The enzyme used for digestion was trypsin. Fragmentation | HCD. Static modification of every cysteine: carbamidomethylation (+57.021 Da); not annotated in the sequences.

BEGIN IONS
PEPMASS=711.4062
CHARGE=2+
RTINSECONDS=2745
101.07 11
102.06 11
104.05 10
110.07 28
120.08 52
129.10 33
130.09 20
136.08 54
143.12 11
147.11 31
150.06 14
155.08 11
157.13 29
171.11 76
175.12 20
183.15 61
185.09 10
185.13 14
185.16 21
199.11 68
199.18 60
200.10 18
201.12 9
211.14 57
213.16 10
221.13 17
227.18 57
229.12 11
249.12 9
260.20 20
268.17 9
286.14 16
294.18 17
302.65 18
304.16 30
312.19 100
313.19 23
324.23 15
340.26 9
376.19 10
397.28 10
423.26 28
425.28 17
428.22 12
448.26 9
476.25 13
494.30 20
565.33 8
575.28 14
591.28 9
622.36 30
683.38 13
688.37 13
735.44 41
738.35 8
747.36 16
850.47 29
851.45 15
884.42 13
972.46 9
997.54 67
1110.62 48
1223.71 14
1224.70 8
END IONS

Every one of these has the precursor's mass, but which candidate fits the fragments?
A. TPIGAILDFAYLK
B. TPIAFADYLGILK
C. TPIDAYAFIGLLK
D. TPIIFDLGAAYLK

Result: D, TPIIFDLGAAYLK. Number of matched b and y ions: 8 for A, 6 for B, 6 for C and 14 for D.

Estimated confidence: firm, 99%
Fragment assignments:
b3: 312.19
a2: 171.11
b2: 199.11
y9: 997.54
int PI-CO: 183.15
int II-CO: 199.18
int PI: 211.14
int II: 227.18
imm Y: 136.08
imm F: 120.08
y10: 1110.62
y7: 735.44
y1-H2O: 129.10
y1: 147.11
y6: 622.36
y8: 850.47
y3: 423.26
y4: 494.30
y1-NH3: 130.09
y2: 260.20
int GAA: 200.10
b4: 425.28
b3-H2O: 294.18
int DLG: 286.14
int PII: 324.23
y11: 1223.71
int DL: 229.12
int IFD: 376.19
a4: 397.28
int DL-CO: 201.12
y5: 565.33